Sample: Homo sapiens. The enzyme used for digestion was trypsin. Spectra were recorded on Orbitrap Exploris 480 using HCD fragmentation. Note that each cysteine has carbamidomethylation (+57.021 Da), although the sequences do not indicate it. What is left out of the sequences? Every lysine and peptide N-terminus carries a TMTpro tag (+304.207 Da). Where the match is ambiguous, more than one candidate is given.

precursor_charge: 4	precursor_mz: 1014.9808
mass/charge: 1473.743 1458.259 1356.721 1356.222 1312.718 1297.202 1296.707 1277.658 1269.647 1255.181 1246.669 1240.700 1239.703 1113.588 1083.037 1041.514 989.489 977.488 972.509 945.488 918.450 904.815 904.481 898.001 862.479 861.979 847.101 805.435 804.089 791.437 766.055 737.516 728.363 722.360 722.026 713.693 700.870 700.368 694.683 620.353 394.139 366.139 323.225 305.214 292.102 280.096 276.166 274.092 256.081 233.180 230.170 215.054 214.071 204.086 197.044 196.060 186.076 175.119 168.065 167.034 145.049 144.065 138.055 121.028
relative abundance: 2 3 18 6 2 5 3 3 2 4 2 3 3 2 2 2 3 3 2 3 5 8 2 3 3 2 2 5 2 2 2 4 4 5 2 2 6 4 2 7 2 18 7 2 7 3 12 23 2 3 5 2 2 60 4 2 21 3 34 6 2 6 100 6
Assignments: no assignments
Candidate: unidentified
Precursor neutral mass: 4055.894 Da